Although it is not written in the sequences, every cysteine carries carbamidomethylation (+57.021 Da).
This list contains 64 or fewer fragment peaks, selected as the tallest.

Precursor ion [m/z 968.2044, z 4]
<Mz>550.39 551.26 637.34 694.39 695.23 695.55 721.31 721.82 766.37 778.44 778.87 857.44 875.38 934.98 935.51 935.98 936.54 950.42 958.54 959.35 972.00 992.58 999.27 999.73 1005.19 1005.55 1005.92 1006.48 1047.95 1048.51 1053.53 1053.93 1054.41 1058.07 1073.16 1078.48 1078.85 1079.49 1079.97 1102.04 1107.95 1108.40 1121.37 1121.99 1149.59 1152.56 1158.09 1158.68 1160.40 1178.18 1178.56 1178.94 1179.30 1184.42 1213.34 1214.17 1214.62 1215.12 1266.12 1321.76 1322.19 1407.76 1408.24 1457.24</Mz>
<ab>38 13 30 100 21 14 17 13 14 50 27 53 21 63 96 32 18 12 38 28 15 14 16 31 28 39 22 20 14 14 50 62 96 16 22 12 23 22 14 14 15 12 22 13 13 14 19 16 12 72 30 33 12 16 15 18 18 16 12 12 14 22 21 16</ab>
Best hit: VRPVYNFFECENPSEPFGASVTIDGVTYGSGTASSK (0.90)
Modified residues: only the fixed ones
Formula: C171H253N43O58S
Theoretical neutral mass: 3868.7890 Da
Error: -0.1 ppm
Share of listed intensity explained: 33%
Cleavages seen: 11 of 35
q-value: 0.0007
Protein: Microprocessor complex subunit DGCR8 (DGCR8, Q8WYQ5)
Position in protein: 526-561
Annotation: y6 (550.39), y7 (637.34), y8 (694.39), y9 (857.44), y10 (958.54), y24 2+ (1158.09), b9 (1152.56), b11 2+ (721.31), b12 2+ (778.44), b15 2+ (934.98), b19 2+ (1121.37), b21 2+ (1214.17), b8-H2O (1005.55), y6 M+1 (551.26), y8 M+1 (695.23), y10 M+1 (959.35)

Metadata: Sampled organism(s): Homo sapiens. Sample details: material: DGCR8 protein gel band; genotype: control; extract: in-gel tryptic digest. Peptides were produced with trypsin as the protease. Data were collected with CID fragmentation on Orbitrap Fusion. MS2 resolution: low (0.5 m/z tolerance).